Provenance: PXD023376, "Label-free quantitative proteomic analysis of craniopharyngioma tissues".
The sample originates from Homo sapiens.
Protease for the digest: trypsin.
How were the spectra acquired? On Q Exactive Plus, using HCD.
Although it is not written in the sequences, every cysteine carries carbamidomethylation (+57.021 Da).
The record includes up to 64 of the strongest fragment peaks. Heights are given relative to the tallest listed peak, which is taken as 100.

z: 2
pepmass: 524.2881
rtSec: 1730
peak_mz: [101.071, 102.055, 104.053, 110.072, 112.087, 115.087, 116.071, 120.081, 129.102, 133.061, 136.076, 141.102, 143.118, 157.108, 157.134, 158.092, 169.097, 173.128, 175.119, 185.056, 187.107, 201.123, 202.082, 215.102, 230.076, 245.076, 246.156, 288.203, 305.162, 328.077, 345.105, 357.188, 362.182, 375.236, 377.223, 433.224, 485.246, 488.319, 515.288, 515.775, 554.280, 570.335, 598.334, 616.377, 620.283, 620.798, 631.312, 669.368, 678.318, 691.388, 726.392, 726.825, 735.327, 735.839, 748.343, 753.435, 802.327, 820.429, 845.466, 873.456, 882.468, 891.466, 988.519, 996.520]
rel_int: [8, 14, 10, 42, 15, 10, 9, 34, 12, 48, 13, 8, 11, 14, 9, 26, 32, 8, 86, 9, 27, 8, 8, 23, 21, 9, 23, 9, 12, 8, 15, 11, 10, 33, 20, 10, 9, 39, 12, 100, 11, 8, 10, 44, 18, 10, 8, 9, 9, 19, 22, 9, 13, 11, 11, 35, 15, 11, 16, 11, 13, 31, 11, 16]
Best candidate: RAEGAIAGFR (confident)
Bonds covered: 8 of 9
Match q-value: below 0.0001
Protein's organism: Homo sapiens
Residues the ladder does not order: G4-A5
Identified fragments: 102.055 [Imm-E]; 112.087 [Imm-R-NH3]; 120.081 [Imm-F]; 157.108 [y1-H2O]; 158.092 [y1-NH3]; 175.119 [y1]; 305.162 [y2-NH3]; 357.188 [b3]; 362.182 [y3-NH3]; 485.246 [b5]; 515.775 [p-NH3(2+)]; 570.335 [a6]; 598.334 [b6]; 669.368 [b7]; 691.388 [y7]; 726.392 [b8]; 820.429 [y8]; 845.466 [a9]; 873.456 [b9]; 891.466 [y9]